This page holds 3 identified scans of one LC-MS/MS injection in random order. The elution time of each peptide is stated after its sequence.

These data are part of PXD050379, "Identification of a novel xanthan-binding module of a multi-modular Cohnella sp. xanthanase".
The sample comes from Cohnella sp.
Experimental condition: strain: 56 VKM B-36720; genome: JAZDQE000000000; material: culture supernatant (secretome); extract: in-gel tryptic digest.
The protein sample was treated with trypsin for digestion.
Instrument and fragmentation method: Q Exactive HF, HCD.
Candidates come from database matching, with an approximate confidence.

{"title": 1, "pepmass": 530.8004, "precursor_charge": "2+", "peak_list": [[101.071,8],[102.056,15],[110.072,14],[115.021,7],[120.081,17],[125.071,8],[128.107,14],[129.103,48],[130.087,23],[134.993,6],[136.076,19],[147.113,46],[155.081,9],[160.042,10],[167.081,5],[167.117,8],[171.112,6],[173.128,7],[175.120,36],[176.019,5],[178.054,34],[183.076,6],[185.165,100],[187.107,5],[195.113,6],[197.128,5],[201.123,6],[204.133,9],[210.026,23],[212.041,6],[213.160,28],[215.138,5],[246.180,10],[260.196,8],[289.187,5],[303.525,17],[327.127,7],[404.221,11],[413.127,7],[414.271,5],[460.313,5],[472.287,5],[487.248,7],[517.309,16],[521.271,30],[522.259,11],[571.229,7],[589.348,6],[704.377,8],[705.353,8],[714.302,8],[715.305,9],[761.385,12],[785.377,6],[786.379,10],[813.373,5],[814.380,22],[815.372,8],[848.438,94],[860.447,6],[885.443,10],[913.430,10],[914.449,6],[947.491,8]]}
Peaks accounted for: 185.165 a2; 848.438 y8; 129.103 y1-H2O; 147.113 y1; 213.160 b2; 130.087 y1-NH3; 102.056 imm. E; 704.377 y6; 947.491 y9; 260.196 y2; 589.348 y5; 460.313 y4
ID: LVSGDETVLK (prob. 99%)
Retention time: 38.0 min

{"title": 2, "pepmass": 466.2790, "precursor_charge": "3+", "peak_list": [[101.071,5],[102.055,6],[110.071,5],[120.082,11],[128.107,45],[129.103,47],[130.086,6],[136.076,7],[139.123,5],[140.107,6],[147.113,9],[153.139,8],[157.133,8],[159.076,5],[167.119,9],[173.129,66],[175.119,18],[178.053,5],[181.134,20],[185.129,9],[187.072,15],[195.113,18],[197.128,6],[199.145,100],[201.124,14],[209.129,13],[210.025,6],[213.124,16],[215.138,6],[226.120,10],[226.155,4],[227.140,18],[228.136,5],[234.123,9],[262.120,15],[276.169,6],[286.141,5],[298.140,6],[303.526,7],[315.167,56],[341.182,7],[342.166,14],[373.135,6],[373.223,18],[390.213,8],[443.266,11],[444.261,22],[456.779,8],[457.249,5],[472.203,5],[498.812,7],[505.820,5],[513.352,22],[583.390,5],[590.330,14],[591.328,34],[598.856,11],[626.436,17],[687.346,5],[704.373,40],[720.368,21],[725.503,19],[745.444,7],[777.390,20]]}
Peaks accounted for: 173.129 a2; 513.352 y4; 725.503 y6; 175.119 y1; 626.436 y5; 201.124 b2; 598.856 y11(2+); 102.055 imm. E; 505.820 y9(2+)
ID: TVGEADVVLPLKR (prob. 99%)
Retention time: 45.8 min

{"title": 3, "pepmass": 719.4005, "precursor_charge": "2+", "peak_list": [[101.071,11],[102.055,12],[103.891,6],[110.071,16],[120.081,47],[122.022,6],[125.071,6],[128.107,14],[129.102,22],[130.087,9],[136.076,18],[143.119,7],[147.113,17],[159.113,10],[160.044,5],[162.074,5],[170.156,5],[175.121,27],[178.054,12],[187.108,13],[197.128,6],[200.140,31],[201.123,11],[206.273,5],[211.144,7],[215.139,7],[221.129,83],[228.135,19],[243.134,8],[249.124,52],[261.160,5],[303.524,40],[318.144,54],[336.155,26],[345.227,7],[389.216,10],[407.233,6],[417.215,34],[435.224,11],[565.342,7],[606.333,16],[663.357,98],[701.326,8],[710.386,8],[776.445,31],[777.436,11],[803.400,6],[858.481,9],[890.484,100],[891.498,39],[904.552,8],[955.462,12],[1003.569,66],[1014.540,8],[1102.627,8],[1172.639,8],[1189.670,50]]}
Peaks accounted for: 890.484 y9; 663.357 y7; 221.129 a2; 1003.569 y10; 318.144 b3-H2O; 249.124 b2; 1189.670 y12; 120.081 imm. F; 417.215 b4-H2O; 776.445 y8; 200.140 internal IN-CO; 175.121 y1; 336.155 b3; 228.135 internal IN; 606.333 y6; 187.108 internal SV; 435.224 b4; 159.113 internal SV-CO; 1102.627 y11; 1172.639 y12-NH3; 710.386 prec-H2O(2+); 345.227 y3
ID: TFSVINLGGGFGIR (prob. 99%)
Retention time: 60.6 min